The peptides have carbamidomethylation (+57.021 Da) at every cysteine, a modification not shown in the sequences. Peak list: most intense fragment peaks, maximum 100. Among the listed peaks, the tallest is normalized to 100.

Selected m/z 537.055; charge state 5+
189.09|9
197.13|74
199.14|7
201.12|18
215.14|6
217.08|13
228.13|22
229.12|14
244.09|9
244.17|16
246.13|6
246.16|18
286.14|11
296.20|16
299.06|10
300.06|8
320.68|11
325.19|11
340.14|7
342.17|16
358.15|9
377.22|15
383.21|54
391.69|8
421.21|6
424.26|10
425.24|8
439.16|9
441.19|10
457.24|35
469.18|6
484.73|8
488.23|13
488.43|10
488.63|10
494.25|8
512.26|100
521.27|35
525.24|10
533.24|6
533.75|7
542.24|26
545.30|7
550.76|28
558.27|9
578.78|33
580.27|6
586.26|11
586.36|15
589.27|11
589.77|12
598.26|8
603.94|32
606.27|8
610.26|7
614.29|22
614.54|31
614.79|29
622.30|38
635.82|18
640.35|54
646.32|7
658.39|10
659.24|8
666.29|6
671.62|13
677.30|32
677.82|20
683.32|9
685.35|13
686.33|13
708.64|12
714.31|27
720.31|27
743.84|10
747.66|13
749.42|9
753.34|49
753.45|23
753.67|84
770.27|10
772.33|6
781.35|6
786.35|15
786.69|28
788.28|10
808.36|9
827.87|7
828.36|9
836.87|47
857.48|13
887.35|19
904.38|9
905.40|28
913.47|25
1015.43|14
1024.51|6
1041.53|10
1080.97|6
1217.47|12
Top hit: AGVPVVEGYHGEDQSDQCLKEHAR
Certainty: 0.99
Modified residues: only the fixed ones | Calculated monoisotopic mass: 2680.2300 Da | Explained intensity: 58% | Bonds covered: 19 of 23 | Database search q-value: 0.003 | Protein: Methylcrotonoyl-CoA carboxylase subunit alpha, mitochondrial (MCCC1, Q96RQ3) | Position in protein: 173-196 | Taxon: Homo sapiens | Precursor neutral mass: 2680.239 Da
Fragment ions: 197.13 (int. VP), 199.14 (int. VV), 201.12 (int. VE-CO), 228.13 (b3+), 229.12 (int. VE), 244.09 (int. DQ), 246.16 (y2+), 286.14 (int. VEG), 296.20 (int. VPV), 320.68 (y5++), 325.19 (b4+), 358.15 (int. GYH), 377.22 (y6++), 383.21 (y3+), 424.26 (b5+), 425.24 (int. PVVE), 439.16 (int. HGED), 457.24 (y7++), 494.25 (y4-H2O+), 512.26 (y4+), 521.27 (y8++), 578.78 (y9++), 603.94 (y15+++), 622.30 (y10++), 640.35 (y5+), 677.30 (y17+++), 677.82 (y11-NH3++), 686.33 (y11++), 720.31 (y18+++), 743.84 (y12++), 753.34 (y19+++), 753.67 (y19+++ M+1), 808.36 (y13++), 827.87 (y14-H2O++), 828.36 (y14-NH3++), 836.87 (y14++), 905.40 (y15++), 913.47 (y7+), 1041.53 (y8+)

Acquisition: Sample organism: Homo sapiens. The study seeks proteins that interact with the histone demethylase PHF2 in liver cancer cells. HepG2 cells expressing Flag/SBP-tagged PHF2 were lysed, and PHF2 complexes were pulled down with either anti-Flag or streptavidin affinity beads, then identified by LC-MS/MS. Cleaved with trypsin. Fragmentation: HCD; instrument: Q Exactive.